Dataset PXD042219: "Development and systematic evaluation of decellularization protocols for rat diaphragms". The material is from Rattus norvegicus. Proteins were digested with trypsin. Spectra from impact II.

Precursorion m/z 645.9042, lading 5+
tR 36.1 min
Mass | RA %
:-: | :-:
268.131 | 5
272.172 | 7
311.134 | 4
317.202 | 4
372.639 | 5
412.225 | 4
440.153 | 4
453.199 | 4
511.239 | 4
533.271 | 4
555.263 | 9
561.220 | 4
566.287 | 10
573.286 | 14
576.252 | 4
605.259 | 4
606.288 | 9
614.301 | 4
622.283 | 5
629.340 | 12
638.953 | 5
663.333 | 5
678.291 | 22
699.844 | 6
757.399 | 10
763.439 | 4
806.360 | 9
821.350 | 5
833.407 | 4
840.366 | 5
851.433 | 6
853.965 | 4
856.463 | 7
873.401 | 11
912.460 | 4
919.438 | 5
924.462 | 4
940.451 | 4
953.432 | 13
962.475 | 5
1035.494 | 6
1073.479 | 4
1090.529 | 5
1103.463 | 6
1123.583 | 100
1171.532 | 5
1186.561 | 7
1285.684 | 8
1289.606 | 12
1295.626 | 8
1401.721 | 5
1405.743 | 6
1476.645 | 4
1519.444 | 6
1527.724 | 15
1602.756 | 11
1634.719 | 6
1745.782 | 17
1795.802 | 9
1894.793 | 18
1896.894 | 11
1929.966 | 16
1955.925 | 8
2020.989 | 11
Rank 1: GGAGP(ox)PGPEGGKGPAGPP(ox)GPP(ox)GTSGPP(ox)GLQGM(ox)P(ox)GER
P(correct): 15%
Lower-ranked matches: GGAGPP(ox)GPEGGKGPAGPP(ox)GPP(ox)GTSGP(ox)PGLQGM(ox)P(ox)GER (15%)
The doubt is over which residue is modified.
Neutral mass: 3224.485 Da
Peak assignments for the leading candidate:
y5^2 311.134
y6 678.291
y7 806.360
y9-CH4SO 912.460
y8 919.438
b13 1035.494
y11 1186.561
b19 1527.724